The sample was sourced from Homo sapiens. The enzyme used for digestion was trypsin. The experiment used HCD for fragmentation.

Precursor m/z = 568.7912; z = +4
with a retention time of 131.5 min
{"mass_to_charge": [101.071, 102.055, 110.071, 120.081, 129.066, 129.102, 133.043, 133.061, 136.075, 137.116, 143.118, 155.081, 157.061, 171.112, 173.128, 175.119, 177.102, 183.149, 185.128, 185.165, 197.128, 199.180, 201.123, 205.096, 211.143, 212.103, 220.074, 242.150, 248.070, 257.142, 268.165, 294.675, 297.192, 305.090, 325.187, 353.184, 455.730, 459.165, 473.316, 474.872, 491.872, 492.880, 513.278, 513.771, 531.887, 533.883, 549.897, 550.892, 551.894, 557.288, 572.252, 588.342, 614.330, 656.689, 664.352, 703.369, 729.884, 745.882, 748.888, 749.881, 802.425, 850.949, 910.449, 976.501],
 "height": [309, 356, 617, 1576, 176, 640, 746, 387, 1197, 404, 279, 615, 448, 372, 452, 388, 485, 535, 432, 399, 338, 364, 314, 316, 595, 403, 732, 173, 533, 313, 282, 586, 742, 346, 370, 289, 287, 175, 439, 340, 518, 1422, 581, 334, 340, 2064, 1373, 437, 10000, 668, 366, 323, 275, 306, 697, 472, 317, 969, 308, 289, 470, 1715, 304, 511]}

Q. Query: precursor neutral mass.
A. 2271.136 Da, i.e. (m/z − 1.00728) × 4.

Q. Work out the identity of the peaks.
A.
* 110.071 = imm. H
* 133.043 = a1
* 136.075 = imm. Y
* 175.119 = y1
* 212.103 = internal GPG
* 220.074 = a2
* 248.070 = b2
* 268.165 = internal PGL
* 294.675 = y5++
* 305.090 = b3
* 325.187 = internal GPGL
* 459.165 = b5
* 473.316 = y4
* 557.288 = y10++
* 572.252 = b6
* 588.342 = y5
* 656.689 = y18+++
* 664.352 = y12++
* 703.369 = y6
* 745.882 = y13++
* 802.425 = y14++
* 850.949 = y15++
* 976.501 = y9

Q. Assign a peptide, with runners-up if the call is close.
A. C[Carbamidomethyl]SGPGLPLYTLHSSVN[Deamidated]DKGLR
ID confidence: confident, 99%

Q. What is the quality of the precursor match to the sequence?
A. Error in ppm: +1.7 (calculated m/z 568.7902).

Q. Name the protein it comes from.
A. Dipeptidyl peptidase 4 (DPP4, P27487), residues 472 to 492.

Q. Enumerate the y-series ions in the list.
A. y1, y4, y5, y6, y9, y10, y12, y13, y14, y15 and y18.

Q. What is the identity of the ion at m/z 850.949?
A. The peak at m/z 850.949 belongs to y15++, i.e. the last 15 residues (PLYTLHSSVNDKGLR), charge 2+.